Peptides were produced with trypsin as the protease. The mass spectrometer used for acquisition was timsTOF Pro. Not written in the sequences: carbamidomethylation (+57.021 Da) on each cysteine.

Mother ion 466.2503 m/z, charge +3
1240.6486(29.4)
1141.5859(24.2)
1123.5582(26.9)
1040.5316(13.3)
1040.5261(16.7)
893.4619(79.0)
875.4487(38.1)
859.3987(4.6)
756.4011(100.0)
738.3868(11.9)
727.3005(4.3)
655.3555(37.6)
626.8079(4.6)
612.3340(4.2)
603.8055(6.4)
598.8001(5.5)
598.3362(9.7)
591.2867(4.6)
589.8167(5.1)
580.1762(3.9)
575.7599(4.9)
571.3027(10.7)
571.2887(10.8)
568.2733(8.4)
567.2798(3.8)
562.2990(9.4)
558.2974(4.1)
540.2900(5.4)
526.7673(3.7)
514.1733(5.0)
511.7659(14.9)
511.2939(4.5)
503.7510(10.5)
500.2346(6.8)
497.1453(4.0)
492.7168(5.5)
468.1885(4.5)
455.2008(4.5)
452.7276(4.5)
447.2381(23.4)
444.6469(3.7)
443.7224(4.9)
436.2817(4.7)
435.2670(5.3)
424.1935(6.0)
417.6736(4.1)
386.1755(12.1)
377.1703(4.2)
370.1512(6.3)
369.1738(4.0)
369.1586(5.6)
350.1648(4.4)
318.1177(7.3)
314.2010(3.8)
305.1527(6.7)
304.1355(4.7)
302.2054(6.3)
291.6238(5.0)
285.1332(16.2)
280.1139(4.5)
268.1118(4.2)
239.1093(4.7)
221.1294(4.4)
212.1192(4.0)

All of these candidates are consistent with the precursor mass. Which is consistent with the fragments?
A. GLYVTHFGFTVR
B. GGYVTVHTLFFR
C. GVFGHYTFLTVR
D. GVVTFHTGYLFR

Select D (GVVTFHTGYLFR). In terms of matched b and y ions, the counts are 3 for A, 0 for B, 3 for C and 10 for D.

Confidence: 99%
Assigned peaks: 435.2670 -> y3, 598.3362 -> y4, 655.3555 -> y5, 756.4011 -> y6, 893.4619 -> y7, 447.2381 -> y7++, 1040.5316 -> y8, 1141.5859 -> y9, 571.2887 -> y9++, 1240.6486 -> y10, 738.3868 -> y6-H2O, 875.4487 -> y7-H2O, 511.7659 -> y8-H2O++, 1123.5582 -> y9-H2O, 562.2990 -> y9-H2O++, 285.1332 -> FH internal